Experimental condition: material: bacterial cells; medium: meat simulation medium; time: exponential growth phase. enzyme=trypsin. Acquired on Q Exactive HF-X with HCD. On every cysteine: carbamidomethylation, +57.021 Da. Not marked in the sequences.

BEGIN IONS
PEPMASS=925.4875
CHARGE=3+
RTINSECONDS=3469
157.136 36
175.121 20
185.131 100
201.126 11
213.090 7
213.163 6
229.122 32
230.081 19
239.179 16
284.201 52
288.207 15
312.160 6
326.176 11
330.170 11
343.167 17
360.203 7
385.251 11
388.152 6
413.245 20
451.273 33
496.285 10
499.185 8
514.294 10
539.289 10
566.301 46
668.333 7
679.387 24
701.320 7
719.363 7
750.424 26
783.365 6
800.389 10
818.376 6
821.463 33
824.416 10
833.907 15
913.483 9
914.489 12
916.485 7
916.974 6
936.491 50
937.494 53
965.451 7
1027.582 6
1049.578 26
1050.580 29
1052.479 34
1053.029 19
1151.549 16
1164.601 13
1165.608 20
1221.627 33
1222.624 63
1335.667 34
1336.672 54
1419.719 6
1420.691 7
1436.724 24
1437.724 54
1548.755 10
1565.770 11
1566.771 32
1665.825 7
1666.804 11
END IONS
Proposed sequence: DNILTLPDILPAYPGHGDSTTIGHEK
ID confidence: possible
Other contenders: none
Assignments: 566.301 [y5-NH3], 230.081 [b2], 1053.029 [y20 2+], 343.167 [b3], 833.907 [y16 2+], 1666.804 [y16], 539.289 [b5-H2O], 668.333 [y13 2+]
Probably co-isolated: ALVETNGDIDAAIDYLR/2 at m/z 924.98, with 175.121 [y1], 185.131 [b2], 284.201 [b3], 288.207 [y2], 413.245 [b4], 451.273 [y3], 514.294 [b5], 679.387 [y5], 750.424 [y6], 800.389 [b8], 821.463 [y7], 936.491 [y8], 1049.578 [y9], 1164.601 [y10], 1221.627 [y11], 1335.667 [y12], 1436.724 [y13], 1565.770 [y14]